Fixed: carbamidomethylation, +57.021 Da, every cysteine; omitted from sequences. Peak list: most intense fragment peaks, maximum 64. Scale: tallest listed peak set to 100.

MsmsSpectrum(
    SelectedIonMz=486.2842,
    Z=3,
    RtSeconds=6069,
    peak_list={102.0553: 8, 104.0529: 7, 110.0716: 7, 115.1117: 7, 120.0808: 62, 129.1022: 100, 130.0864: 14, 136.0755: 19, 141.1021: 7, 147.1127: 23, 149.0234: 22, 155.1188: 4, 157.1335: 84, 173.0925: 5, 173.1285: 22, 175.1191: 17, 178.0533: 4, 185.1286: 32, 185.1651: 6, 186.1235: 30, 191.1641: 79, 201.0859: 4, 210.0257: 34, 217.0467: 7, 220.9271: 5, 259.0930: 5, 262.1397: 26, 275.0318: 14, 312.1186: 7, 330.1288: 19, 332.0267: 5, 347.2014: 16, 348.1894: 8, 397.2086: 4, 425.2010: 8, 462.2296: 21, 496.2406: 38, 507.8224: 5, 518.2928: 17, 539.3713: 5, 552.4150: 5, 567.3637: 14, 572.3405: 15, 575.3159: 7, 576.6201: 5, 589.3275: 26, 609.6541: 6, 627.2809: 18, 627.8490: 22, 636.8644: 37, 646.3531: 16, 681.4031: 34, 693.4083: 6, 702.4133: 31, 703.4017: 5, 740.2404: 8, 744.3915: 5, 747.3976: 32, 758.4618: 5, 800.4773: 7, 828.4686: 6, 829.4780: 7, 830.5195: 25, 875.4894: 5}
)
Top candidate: ALEEAIKLAGLSGGK, probability 0.99
Elemental formula: C64H113N17O21
Monoisotopic mass: 1455.8297 Da
Intensity explained: 48%
Backbone bonds with an ion: 10 of 14
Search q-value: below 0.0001
Protein: UspA domain-containing protein (PA3309, Q9HYT5)
Species: Pseudomonas aeruginosa
Observed mass: 1455.831 Da
Marked peaks: 129.10 is y1-H2O; 157.13 is a2; 496.24 is b5-H2O; 636.86 is y13 2+; 185.13 is b2; 702.41 is y8; 186.12 is y2-H2O; 589.33 is y7; 830.52 is y9; 147.11 is y1; 627.85 is y13-H2O 2+; 330.13 is int. EEA; 518.29 is y6; 572.34 is y12 2+; 130.09 is y1-NH3; 102.06 is immonium E; 425.20 is b4-H2O; 348.19 is y4; 312.12 is int. EEA-H2O; 693.41 is y14 2+; 507.82 is y11 2+

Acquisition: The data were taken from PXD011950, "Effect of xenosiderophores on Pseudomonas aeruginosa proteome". organism=Pseudomonas aeruginosa PAO1. Sample conditions: strain: PAO1; material: cell lysate; medium: iron-starvation medium. Proteins were cut into peptides with trypsin. MS/MS acquired on Q Exactive.